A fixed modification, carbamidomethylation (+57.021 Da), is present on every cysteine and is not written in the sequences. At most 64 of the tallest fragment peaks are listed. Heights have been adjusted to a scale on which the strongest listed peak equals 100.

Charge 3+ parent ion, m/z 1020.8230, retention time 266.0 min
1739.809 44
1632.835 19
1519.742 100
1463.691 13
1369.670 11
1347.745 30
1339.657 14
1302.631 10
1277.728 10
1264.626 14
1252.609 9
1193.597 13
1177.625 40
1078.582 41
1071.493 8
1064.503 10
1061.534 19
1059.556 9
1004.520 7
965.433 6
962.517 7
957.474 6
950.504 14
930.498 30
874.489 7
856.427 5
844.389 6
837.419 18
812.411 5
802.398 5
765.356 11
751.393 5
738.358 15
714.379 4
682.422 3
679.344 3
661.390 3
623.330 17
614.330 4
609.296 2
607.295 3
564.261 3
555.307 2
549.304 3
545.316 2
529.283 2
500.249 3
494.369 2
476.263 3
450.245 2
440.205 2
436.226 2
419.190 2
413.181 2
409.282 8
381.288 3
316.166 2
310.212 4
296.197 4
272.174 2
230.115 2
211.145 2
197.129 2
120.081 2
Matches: {"TQGGNPAFVAQHISMEQADQLVDFGFPR": "90%"}
Molecular formula: C135H202N38O42S; Calculated monoisotopic mass: 3059.4560 Da; Precursor error: -2.9 ppm; Share of listed intensity explained: 32%; Protein's organism: Toxoplasma gondii; Measured neutral mass: 3059.447 Da; Residues whose order the peaks leave open: T1-Q2, G3-I13, S14-Q17, G25-F26, P27-R28
Peaks accounted for:
1739.809 44 <y15>
1632.835 19 <?>
1519.742 100 <?>
1463.691 13 <?>
1369.670 11 <?>
1347.745 30 <?>
1339.657 14 <?>
1302.631 10 <?>
1277.728 10 <?>
1264.626 14 <y11>
1252.609 9 <?>
1193.597 13 <y10>
1177.625 40 <?>
1078.582 41 <y9>
1071.493 8 <?>
1064.503 10 <?>
1061.534 19 <y9-NH3>
1059.556 9 <?>
1004.520 7 <?>
965.433 6 <?>
962.517 7 <?>
957.474 6 <?>
950.504 14 <y8>
930.498 30 <?>
874.489 7 <?>
856.427 5 <?>
844.389 6 <?>
837.419 18 <y7>
812.411 5 <?>
802.398 5 <?>
765.356 11 <?>
751.393 5 <?>
738.358 15 <y6>
714.379 4 <?>
682.422 3 <?>
679.344 3 <?>
661.390 3 <?>
623.330 17 <y5>
614.330 4 <int PAFVAQ>
609.296 2 <?>
607.295 3 <?>
564.261 3 <?>
555.307 2 <?>
549.304 3 <?>
545.316 2 <?>
529.283 2 <?>
500.249 3 <?>
494.369 2 <?>
476.263 3 <y4>
450.245 2 <int AQHI>
440.205 2 <?>
436.226 2 <?>
419.190 2 <?>
413.181 2 <?>
409.282 8 <?>
381.288 3 <?>
316.166 2 <int PAF>
310.212 4 <?>
296.197 4 <?>
272.174 2 <y2>
230.115 2 <b2>
211.145 2 <?>
197.129 2 <?>
120.081 2 <immonium F>

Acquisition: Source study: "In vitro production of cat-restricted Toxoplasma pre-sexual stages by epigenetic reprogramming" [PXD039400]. The study's record names Homo sapiens and Toxoplasma gondii RH. Sample conditions: strain: RH AP2XII-1 mAID / AP2XI-2 mAID; material: infected human foreskin fibroblast cells; genotype: AP2XII-1 and AP2XI-2 conditional double knockdown (auxin-inducible degron); treatment: indole-3-acetic acid (AP2 depletion); time: 48 h; medium: DMEM with 10% fetal bovine serum. Digestion enzyme: trypsin. Instrument used: Q Exactive HF.